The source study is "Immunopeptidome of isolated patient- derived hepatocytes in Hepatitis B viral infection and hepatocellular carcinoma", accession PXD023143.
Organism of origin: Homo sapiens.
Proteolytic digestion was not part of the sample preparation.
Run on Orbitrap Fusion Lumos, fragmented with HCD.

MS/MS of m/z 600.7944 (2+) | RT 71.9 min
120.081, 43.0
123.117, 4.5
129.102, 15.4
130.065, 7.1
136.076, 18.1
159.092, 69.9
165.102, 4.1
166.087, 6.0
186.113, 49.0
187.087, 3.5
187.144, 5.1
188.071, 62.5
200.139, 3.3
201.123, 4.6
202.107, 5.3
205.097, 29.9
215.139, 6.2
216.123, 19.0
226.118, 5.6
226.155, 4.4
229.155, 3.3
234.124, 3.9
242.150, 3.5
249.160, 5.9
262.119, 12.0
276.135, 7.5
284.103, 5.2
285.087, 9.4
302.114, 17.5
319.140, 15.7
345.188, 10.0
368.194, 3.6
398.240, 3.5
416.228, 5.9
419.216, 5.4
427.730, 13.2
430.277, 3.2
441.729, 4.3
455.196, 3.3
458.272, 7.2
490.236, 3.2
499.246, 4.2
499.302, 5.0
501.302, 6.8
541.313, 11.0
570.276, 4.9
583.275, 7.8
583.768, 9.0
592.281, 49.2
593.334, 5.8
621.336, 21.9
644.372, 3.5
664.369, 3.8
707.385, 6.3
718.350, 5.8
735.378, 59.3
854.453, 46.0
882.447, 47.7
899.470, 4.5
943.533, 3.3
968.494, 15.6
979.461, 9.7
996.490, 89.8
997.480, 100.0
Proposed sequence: TSRLYNFNW - 0.99
Elemental formula: C56H77N15O15 | Intensity explained: 58% | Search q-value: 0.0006 | Stretches of unproven order: T1-R3
Labelled peaks: {"immonium F": 120.081, "immonium Y": 136.076, "immonium W": 159.092, "y1-18": 187.087, "y1": 205.097, "internal NF-28": 234.124, "internal NF": 262.119, "y2-17": 302.114, "y2": 319.140, "b3": 345.188, "b6^2+": 368.194, "a4": 430.277, "b7^2+": 441.729, "b4": 458.272, "b8-17^2+": 490.236, "precursor-17^2+": 592.281, "b5": 621.336, "a6": 707.385, "b6-17": 718.350, "b6": 735.378, "a7": 854.453, "b7": 882.447, "a8": 968.494, "b8-17": 979.461, "b8": 996.490}